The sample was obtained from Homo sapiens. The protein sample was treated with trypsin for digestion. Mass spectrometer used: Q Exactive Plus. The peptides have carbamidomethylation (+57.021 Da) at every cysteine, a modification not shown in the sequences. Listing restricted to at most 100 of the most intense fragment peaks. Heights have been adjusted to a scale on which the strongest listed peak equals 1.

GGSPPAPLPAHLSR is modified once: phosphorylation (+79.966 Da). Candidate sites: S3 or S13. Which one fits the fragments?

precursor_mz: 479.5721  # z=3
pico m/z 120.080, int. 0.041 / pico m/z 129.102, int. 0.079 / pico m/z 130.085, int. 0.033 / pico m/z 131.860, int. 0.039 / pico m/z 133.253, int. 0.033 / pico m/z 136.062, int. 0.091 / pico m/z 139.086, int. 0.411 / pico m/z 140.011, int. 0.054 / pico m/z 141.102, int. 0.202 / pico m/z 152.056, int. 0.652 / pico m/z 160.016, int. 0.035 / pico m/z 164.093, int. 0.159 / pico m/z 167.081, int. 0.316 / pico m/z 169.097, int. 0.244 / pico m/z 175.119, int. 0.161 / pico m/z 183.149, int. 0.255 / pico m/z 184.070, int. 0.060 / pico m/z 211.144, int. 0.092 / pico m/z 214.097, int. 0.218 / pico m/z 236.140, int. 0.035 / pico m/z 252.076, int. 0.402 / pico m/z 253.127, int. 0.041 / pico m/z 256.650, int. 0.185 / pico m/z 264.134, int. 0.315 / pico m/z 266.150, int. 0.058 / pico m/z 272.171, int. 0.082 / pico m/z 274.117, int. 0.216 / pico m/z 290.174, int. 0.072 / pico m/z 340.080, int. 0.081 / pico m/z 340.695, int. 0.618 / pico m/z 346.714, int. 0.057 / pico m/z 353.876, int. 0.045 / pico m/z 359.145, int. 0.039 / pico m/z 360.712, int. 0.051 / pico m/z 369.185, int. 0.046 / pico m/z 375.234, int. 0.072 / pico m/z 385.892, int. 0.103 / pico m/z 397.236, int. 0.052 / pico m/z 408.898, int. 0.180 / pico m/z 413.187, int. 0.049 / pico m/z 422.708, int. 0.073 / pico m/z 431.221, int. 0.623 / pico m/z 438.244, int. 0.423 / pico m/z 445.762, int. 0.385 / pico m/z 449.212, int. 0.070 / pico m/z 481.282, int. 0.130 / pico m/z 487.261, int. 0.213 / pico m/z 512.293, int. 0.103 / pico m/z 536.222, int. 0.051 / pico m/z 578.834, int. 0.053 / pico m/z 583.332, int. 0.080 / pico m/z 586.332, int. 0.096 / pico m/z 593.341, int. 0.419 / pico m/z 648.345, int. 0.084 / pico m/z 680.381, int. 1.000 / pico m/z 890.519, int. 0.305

The peptide is GGS[Phospho]PPAPLPAHLSR, with the modification on S3. Modification at S3 explains y6(2+) at 340.695, y8(2+) at 445.762 and y6 at 680.381; modification at S13 does not.

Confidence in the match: confident
Peaks accounted for: y1 = 175.119 | b3-H3PO4 = 184.070 | y4(2+) = 256.650 | int(PPA) = 266.150 | y6(2+) = 340.695 | y3 = 375.234 | y11(3+) = 385.892 | y7(2+) = 397.236 | y8(2+) = 445.762 | b6-H3PO4 = 449.212 | y9(2+) = 481.282 | y4 = 512.293 | y5 = 583.332 | y6 = 680.381 | y8 = 890.519